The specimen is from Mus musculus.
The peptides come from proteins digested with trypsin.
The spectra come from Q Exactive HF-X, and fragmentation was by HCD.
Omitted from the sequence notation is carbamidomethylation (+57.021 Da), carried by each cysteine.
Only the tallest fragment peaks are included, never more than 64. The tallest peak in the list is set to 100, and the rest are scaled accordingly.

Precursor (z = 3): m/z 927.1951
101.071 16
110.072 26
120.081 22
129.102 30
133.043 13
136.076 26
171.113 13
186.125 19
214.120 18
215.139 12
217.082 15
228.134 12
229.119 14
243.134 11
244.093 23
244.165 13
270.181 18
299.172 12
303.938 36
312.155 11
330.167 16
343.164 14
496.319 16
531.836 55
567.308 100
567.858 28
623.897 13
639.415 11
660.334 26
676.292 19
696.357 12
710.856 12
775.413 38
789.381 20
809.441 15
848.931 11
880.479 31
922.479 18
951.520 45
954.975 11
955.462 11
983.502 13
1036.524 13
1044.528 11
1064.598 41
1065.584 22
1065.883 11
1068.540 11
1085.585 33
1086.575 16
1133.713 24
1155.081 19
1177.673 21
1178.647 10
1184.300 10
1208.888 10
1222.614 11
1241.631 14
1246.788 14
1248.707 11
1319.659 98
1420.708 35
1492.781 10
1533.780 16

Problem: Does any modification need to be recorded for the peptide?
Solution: No reportable modification.

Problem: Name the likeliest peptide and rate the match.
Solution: GLVLKQPVGVAAIITPWNFPSAMITR
Estimated confidence: very strong
Alternatives: none

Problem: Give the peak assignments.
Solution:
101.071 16 Imm-Q
110.072 26 ?
120.081 22 Imm-F
129.102 30 ?
133.043 13 ?
136.076 26 ?
171.113 13 b(2)
186.125 19 y(3)-18^2+
214.120 18 ?
215.139 12 ?
217.082 15 ?
228.134 12 GVA internal
229.119 14 ?
243.134 11 ?
244.093 23 ?
244.165 13 ?
270.181 18 b(3)
299.172 12 GVAA internal
303.938 36 ?
312.155 11 ?
330.167 16 ?
343.164 14 ?
496.319 16 b(10)^2+
531.836 55 b(11)^2+
567.308 100 ?
567.858 28 ?
623.897 13 b(13)^2+
639.415 11 b(6)
660.334 26 y(11)^2+
676.292 19 ?
696.357 12 ?
710.856 12 y(12)^2+
775.413 38 y(7)
789.381 20 ?
809.441 15 ?
848.931 11 ?
880.479 31 ?
922.479 18 y(8)
951.520 45 ?
954.975 11 ?
955.462 11 ?
983.502 13 ?
1036.524 13 y(9)
1044.528 11 ?
1064.598 41 ?
1065.584 22 ?
1065.883 11 ?
1068.540 11 ?
1085.585 33 ?
1086.575 16 ?
1133.713 24 b(12)
1155.081 19 ?
1177.673 21 ?
1178.647 10 ?
1184.300 10 ?
1208.888 10 ?
1222.614 11 y(10)
1241.631 14 ?
1246.788 14 b(13)
1248.707 11 ?
1319.659 98 y(11)
1420.708 35 y(12)
1492.781 10 ?
1533.780 16 y(13)
Probable co-eluting peptide: NVFDEAILAALEPPEPK (2+, m/z 926.99): b(2) = 214.120, y(2) = 244.165, b(6) = 676.292, y(6) = 696.357, b(7) = 789.381, y(7) = 809.441, y(8) = 880.479, y(9) = 951.520, y(10) = 1064.598, y(14) = 1492.781